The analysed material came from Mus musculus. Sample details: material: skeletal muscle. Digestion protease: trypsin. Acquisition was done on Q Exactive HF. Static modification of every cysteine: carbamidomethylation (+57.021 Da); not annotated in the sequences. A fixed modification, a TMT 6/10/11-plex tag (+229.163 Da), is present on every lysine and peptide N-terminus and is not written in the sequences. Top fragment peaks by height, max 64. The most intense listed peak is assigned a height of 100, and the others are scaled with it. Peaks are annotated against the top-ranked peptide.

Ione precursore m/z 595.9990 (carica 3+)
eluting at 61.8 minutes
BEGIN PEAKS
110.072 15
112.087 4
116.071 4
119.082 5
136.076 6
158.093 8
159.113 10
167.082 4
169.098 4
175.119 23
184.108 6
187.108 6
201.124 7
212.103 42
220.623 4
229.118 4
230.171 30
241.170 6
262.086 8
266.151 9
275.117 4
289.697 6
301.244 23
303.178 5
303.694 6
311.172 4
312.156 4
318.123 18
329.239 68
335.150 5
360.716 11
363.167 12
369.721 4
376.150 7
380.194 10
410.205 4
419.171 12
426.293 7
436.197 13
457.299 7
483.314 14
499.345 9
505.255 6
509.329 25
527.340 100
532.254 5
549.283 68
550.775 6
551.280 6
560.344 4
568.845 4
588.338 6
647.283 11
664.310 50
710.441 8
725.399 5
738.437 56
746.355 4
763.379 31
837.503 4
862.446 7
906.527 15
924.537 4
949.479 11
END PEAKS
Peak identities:
| m/z | ion |
|---|---|
| 527.340 | b_3 |
| 329.239 | b_1 |
| 549.283 | y_4 |
| 738.437 | b_5 |
| 664.310 | y_5 |
| 212.103 | int(PN) |
| 763.379 | y_6 |
| 230.171 | intact tag |
| 509.329 | b_3-H2O |
| 301.244 | a_1 |
| 175.119 | y_1 |
| 318.123 | y_2-NH3 |
| 906.527 | b_7-H2O |
| 436.197 | y_3 |
| 419.171 | y_3-NH3 |
| 647.283 | y_5-NH3 |
| 949.479 | y_8 |
| 159.113 | int(VS-CO) |
| 499.345 | a_3 |
| 158.093 | y_1-NH3 |
| 710.441 | a_5 |
| 262.086 | int(TC) |
| 201.124 | int(DL-CO) |
| 862.446 | y_7 |
| 426.293 | b_2 |
| 187.108 | int(VS) |
| 184.108 | int(PN-CO) |
| 335.150 | y_2 |
| 532.254 | y_4-NH3 |
| 112.087 | imm R-NH3 |
| 410.205 | int(PTPN) |
| 229.118 | int(DL) |
| 311.172 | int(PNV) |
| 746.355 | y_6-NH3 |
| 924.537 | b_7 |
| 837.503 | b_6 |
| 169.098 | int(VS-H2O) |
Possible sequences:
  VPTPNVSVVDLTCR	confident
Theoretical neutral mass: 1784.9658 Da; Mass error: +5.3 ppm; Share of listed intensity explained: 80%; Backbone bonds with an ion: 12 of 13; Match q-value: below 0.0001; Stretches of unproven order: P4-N5